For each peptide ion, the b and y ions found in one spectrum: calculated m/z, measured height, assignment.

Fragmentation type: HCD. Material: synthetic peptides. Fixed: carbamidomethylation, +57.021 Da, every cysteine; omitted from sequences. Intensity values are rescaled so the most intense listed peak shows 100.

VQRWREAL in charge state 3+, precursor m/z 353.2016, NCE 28
(132.102,8.0) [y1]
(203.139,2.0) [y2]
(363.712,5.0) [b5^2]
(415.735,13.0) [y6^2]
(428.233,23.0) [b6^2]
(463.751,13.0) [b7^2]
(479.764,100.0) [y7^2]
(488.283,2.0) [y4]
(674.362,5.0) [y5]

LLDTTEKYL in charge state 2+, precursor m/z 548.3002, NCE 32
(132.102,10.0) [y1]
(227.175,97.0) [b2]
(295.165,18.0) [y2]
(342.202,23.0) [b3]
(423.260,40.0) [y3]
(443.250,4.0) [b4]
(482.753,5.0) [b8^2]
(552.303,12.0) [y4]
(653.350,20.0) [y5]
(673.340,6.0) [b6]
(754.398,30.0) [y6]
(801.435,13.0) [b7]
(869.425,100.0) [y7]
(964.499,12.0) [b8]
(982.509,31.0) [y8]

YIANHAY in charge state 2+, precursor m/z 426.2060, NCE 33
(182.081,93.0) [y1]
(253.118,40.0) [y2]
(300.150,100.0) [b5^2]
(335.669,12.0) [b6^2]
(344.674,13.0) [y6^2]
(390.177,56.0) [y3]
(462.235,45.0) [b4]
(599.294,89.0) [b5]
(670.331,16.0) [b6]
(688.341,13.0) [y6]

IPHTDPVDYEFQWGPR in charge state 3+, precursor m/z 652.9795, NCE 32
(165.100,8.0) [y3^2]
(175.119,14.0) [y1]
(211.144,6.0) [b2]
(258.140,1.0) [y4^2]
(272.172,22.0) [y2]
(282.642,4.0) [b5^2]
(322.169,2.0) [y5^2]
(329.193,75.0) [y3]
(331.169,4.0) [b6^2]
(348.203,6.0) [b3]
(380.703,2.0) [b7^2]
(395.703,4.0) [y6^2]
(438.217,12.0) [b8^2]
(449.251,4.0) [b4]
(515.273,100.0) [y4]
(519.748,3.0) [b9^2]
(564.278,32.0) [b5]
(584.269,2.0) [b10^2]
(643.331,62.0) [y5]
(661.330,18.0) [b6]
(760.399,18.0) [b7]
(790.399,99.0) [y6]
(875.426,51.0) [b8]
(919.442,35.0) [y7]
(1038.489,16.0) [b9]
(1082.505,16.0) [y8]
(1167.532,21.0) [b10]
(1197.532,22.0) [y9]
(1314.600,4.0) [b11]
(1442.659,3.0) [b12]

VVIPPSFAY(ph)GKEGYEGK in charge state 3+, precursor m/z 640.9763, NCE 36
(147.113,19.0) [y1]
(199.144,95.0) [b2]
(204.134,29.0) [y2]
(312.228,2.0) [b3]
(333.177,14.0) [y3]
(496.240,4.0) [y4]
(553.262,22.0) [y5]
(555.729,4.0) [y9^2]
(591.247,9.0) [y10^2]
(664.782,18.0) [y11^2]
(682.304,15.0) [y6]
(708.298,21.0) [y12^2]
(756.824,61.0) [y13^2]
(805.350,100.0) [y14^2]
(810.399,3.0) [y7]
(867.421,15.0) [y8]
(1110.450,14.0) [y9]
(1181.487,17.0) [y10]
(1328.556,10.0) [y11]
(1415.588,12.0) [y12]
(1512.641,10.0) [y13]

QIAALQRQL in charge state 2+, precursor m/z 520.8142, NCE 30
(132.102,2.0) [y1]
(242.150,19.0) [b2]
(260.160,1.0) [y2]
(313.187,7.0) [b3]
(329.206,6.0) [y5^2]
(364.724,3.0) [y6^2]
(384.224,4.0) [b4]
(391.238,1.0) [b7^2]
(400.243,2.0) [y7^2]
(416.262,15.0) [y3]
(455.267,8.0) [b8^2]
(544.320,43.0) [y4]
(657.404,41.0) [y5]
(728.441,33.0) [y6]
(781.468,2.0) [b7]
(799.478,100.0) [y7]
(912.562,4.0) [y8]

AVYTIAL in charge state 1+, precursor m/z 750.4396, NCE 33
(171.113,57.1) [b2]
(203.139,16.7) [y2]
(316.223,4.8) [y3]
(334.176,59.5) [b3]
(435.224,100.0) [b4]
(548.308,9.5) [b5]
(619.345,4.8) [b6]

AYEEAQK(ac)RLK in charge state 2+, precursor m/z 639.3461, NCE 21
(147.113,29.0) [y1]
(235.108,48.0) [b2]
(260.197,13.0) [y2]
(364.150,24.0) [b3]
(393.253,10.0) [y6^2]
(416.298,22.0) [y3]
(457.775,51.0) [y7^2]
(493.193,23.0) [b4]
(509.751,41.0) [b8^2]
(522.296,100.0) [y8^2]
(564.230,12.0) [b5]
(566.293,17.0) [b9^2]
(603.828,38.0) [y9^2]
(692.289,7.0) [b6]
(714.462,35.0) [y5]
(785.499,50.0) [y6]
(862.394,9.0) [b7]
(914.542,34.0) [y7]
(1018.495,14.0) [b8]
(1131.579,27.0) [b9]

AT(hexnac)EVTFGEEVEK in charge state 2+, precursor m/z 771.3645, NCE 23
(147.113,10.0) [y1]
(276.155,10.0) [y2]
(504.266,10.0) [y4]
(583.782,22.0) [y10^2]
(633.309,9.0) [y5]
(690.330,55.0) [y6]
(837.399,59.0) [y7]
(938.447,100.0) [y8]
(1037.515,42.0) [y9]
(1166.558,27.0) [y10]

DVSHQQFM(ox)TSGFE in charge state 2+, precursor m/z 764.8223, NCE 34
(148.060,100.0) [y1]
(215.103,17.0) [b2]
(295.129,98.0) [y2]
(302.135,9.0) [b3]
(348.159,7.0) [b6^2]
(352.150,14.0) [y3]
(421.693,14.0) [b7^2]
(439.194,36.0) [b4]
(495.211,20.0) [b8^2]
(540.230,12.0) [y5]
(545.735,4.0) [b9^2]
(567.252,59.0) [b5]
(695.311,73.0) [b6]
(842.379,67.0) [b7]
(989.415,33.0) [b8]
(1090.451,8.0) [y9]
(1234.516,19.0) [b11]

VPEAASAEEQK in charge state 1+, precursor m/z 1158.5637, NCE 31
(397.208,37.0) [b4]
(404.214,30.0) [y3]
(468.245,44.0) [b5]
(533.257,50.0) [y4]
(604.294,48.0) [y5]
(626.314,40.0) [b7]
(691.326,100.0) [y6]
(755.357,70.0) [b8]
(762.363,76.0) [y7]
(833.400,75.0) [y8]
(884.400,53.0) [b9]
(1012.458,32.0) [b10]
(1059.495,60.0) [y10]

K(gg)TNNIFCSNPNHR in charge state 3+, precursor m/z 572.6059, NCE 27
(175.119,9.0) [y1]
(262.140,30.0) [y4^2]
(286.643,3.0) [b4^2]
(312.178,8.0) [y2]
(319.162,8.0) [y5^2]
(343.185,9.0) [b5^2]
(344.193,8.0) [b2]
(362.678,8.0) [y6^2]
(416.719,5.0) [b6^2]
(426.221,7.0) [y3]
(442.693,18.0) [y7^2]
(458.236,5.0) [b3]
(496.735,4.0) [b7^2]
(516.227,30.0) [y8^2]
(523.274,100.0) [y4]
(540.251,2.0) [b8^2]
(572.279,71.0) [b4]
(572.769,21.0) [y9^2]
(597.272,1.0) [b9^2]
(629.791,8.0) [y10^2]
(637.316,26.0) [y5]
(685.363,62.0) [b5]
(686.812,36.0) [y11^2]
(724.349,53.0) [y6]
(737.336,27.0) [y12^2]
(832.431,25.0) [b6]
(884.379,55.0) [y7]
(992.462,4.0) [b7]
(1031.448,28.0) [y8]
(1079.494,3.0) [b8]
(1144.532,1.0) [y9]
(1193.537,4.0) [b9]

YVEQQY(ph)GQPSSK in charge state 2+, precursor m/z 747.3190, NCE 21
(147.113,4.0) [y1]
(234.145,6.0) [y2]
(263.139,24.0) [b2]
(321.177,4.0) [y3]
(392.182,18.0) [b3]
(418.230,100.0) [y4]
(487.703,3.0) [y8^2]
(520.240,10.0) [b4]
(546.288,4.0) [y5]
(551.732,18.0) [y9^2]
(603.310,20.0) [y6]
(616.253,75.0) [y10^2]
(648.299,12.0) [b5]
(665.787,9.0) [y11^2]
(846.339,23.0) [y7]
(891.328,12.0) [b6]
(948.350,4.0) [b7]
(974.398,14.0) [y8]
(1076.408,56.0) [b8]
(1102.456,11.0) [y9]
(1231.499,20.0) [y10]
(1260.493,4.0) [b10]
(1347.525,3.0) [b11]

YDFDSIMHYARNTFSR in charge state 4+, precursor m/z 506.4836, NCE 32
(175.119,7.0) [y1]
(279.098,20.0) [b2]
(384.528,9.0) [y9^3]
(390.709,1.0) [y6^2]
(426.228,8.0) [y7^2]
(428.208,9.0) [y10^3]
(465.903,3.0) [y11^3]
(494.914,24.0) [y12^3]
(507.759,31.0) [y8^2]
(510.267,2.0) [y4]
(533.256,23.0) [y13^3]
(576.289,65.0) [y9^2]
(582.279,25.0) [y14^3]
(620.621,34.0) [y15^3]
(624.310,3.0) [y5]
(641.809,94.0) [y10^2]
(698.351,30.0) [y11^2]
(741.867,77.0) [y12^2]
(799.381,100.0) [y13^2]